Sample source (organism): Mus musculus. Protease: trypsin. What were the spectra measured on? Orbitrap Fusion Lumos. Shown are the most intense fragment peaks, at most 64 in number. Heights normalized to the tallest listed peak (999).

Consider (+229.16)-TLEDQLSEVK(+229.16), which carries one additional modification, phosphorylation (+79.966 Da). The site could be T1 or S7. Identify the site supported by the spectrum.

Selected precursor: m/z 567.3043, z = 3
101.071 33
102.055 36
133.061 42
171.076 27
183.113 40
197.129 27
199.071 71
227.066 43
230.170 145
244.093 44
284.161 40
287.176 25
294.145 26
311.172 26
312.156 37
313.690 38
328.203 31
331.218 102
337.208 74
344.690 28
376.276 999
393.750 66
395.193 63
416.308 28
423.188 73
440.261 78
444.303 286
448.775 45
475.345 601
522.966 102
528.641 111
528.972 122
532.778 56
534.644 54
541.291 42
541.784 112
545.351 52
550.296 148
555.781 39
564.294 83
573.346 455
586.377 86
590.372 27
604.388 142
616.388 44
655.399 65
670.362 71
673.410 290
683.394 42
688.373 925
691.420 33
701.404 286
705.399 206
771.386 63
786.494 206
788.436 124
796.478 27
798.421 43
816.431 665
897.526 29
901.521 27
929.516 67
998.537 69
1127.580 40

Ion evidence (b3 at 573.346, b4 at 688.373 and b5 at 816.431) fits S7, not T1. The modification lies on S7, hence (+229.16)-TLEDQLS(+79.97)EVK(+229.16).

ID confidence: confident, 99%
Fragment ions:
y1 376.276
y2 475.345
y3 604.388
y4 771.386
b1 331.218
b2 444.303
b3 573.346
b4 688.373
b5 816.431
b6 929.516
y3-H2O 586.377
y4-H3PO4 673.410
y4-H3PO4²⁺ 337.208
y5-H3PO4 786.494
y5-H3PO4²⁺ 393.750
b4-H2O 670.362
b5-H2O 798.421
b7-H3PO4 998.537
b8-H3PO4 1127.580
a2 416.308
a3 545.351
a5 788.436
a6 901.521
precursor-H3PO4³⁺ 534.644
int. DQ 244.093
imm(Q) 101.071
imm(E) 102.055
intact tag 230.170